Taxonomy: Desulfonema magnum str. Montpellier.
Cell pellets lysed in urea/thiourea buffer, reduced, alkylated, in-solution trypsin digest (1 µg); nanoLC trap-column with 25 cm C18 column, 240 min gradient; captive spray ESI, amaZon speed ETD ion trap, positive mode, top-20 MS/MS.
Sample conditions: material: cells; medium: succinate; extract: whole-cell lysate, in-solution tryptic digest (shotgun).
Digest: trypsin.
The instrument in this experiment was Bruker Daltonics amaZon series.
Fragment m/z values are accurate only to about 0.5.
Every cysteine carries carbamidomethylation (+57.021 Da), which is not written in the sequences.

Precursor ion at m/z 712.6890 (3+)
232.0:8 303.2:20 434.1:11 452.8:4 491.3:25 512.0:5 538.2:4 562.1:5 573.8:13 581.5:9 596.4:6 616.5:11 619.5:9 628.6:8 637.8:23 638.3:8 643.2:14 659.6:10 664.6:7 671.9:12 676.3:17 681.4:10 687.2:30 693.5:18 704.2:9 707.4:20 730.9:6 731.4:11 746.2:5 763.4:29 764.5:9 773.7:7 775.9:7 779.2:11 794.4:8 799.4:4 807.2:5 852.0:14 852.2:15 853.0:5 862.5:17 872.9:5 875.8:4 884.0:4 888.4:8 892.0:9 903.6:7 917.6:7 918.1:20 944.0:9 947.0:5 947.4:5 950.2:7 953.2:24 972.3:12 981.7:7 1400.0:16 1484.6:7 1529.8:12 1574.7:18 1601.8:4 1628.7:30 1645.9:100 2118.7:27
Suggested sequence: LSAVHPADMPAAIVSNAGMAGR
How sure: 0.99
Other candidates: none
Mods: none
Precursor error: -7.7 ppm
Intensity explained: 55%
Backbone bonds with an ion: 10 of 21
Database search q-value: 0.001
Source protein: Tetrapyrrole methylase (dnm_086630, A0A975GSZ6)
Measured neutral mass: 2135.045 Da
Order not fixed by the main ion series: L1-H5, P6-A12, S15-N16
Ion assignments:
- 232.0: y2
- 303.2: y3
- 434.1: y4
- 491.3: y5
- 562.1: y6
- 763.4: y8
- 862.5: y9
- 1628.7: y17
- 581.5: b12++
- 637.8: b13++
- 687.2: b14++
- 1574.7: b16
- 1645.9: b17
- 852.2: b18++
- 917.6: b19++
- 953.2: b20++
- 981.7: b21++
- 746.2: y8-NH3
- 664.6: y14-H2O++
- 616.5: y19-H2O+++
- 779.2: b16-H2O++
- 944.0: b20-H2O++
- 676.3: y7 or b7
- 764.5: y8 isotope